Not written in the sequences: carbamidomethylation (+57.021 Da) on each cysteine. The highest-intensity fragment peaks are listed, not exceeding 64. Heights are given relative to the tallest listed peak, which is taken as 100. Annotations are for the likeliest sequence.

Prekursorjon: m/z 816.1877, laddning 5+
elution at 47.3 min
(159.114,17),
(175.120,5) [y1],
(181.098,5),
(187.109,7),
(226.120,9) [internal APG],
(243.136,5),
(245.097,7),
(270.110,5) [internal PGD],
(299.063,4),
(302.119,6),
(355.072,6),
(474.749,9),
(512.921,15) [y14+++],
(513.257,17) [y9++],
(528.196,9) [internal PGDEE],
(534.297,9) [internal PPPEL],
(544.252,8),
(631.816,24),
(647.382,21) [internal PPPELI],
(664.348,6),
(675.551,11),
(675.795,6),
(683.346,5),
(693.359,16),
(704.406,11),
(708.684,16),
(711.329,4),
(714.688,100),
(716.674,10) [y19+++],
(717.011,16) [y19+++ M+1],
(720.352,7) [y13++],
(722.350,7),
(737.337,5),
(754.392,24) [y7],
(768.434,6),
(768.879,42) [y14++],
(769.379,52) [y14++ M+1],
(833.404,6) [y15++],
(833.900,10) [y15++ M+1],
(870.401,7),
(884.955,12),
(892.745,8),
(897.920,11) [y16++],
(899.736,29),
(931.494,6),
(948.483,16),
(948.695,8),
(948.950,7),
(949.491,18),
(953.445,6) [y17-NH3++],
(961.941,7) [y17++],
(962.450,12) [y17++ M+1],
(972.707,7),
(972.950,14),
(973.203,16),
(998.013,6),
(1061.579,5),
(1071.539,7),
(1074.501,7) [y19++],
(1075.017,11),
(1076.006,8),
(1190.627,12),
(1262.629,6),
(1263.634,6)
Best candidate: [Acetyl]-SVPPPELIGPMLEPGDEEPQQEEPPTESRDPAPGQER 0.90
Monoisotopic mass: 4075.8957 Da | Precursor error: +1.6 ppm | Intensity explained: 37% | Cleavages seen: 9 of 36 | Source protein: X antigen family member 3 (XAGE3, Q8WTP9) | Protein positions: 16-52 | Species: Homo sapiens | Observed mass: 4075.902 Da

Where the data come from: Derived from Homo sapiens. Proteolytic enzyme: trypsin. Fragmentation technique: HCD.